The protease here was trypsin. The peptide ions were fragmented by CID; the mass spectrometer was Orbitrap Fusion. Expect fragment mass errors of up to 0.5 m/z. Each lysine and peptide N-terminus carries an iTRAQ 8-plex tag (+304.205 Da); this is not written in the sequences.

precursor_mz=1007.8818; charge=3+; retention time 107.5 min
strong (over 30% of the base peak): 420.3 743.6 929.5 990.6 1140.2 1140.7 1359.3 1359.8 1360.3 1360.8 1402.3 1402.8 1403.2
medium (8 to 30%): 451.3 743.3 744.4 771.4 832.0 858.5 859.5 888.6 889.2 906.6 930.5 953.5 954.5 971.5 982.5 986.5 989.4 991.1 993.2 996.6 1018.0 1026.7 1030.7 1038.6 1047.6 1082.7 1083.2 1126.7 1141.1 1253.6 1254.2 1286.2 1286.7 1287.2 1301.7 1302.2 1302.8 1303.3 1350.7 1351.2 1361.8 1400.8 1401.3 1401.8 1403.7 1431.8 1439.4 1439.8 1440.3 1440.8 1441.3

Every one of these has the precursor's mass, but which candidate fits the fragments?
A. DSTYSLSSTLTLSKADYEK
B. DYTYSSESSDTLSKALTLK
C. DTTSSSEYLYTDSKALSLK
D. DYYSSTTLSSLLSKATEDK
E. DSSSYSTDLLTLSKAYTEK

Option A.

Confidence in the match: 0.99
Explained peaks:
ion	m/z
b1	420.3
y1	451.3
y3	743.6
y3+i	744.4
b4	771.4
y9(2+)	832.0
y4 or b5	858.5
y10(2+)	888.6
y5	929.5
y5+i	930.5
b6-H2O	953.5
b6	971.5
y12(2+)	982.5
b15(2+) or y14(2+)	1082.7
b16(2+)	1140.2
b18(2+)	1286.2
y18(2+)	1301.7
b10	1359.8
y7-NH3	1431.8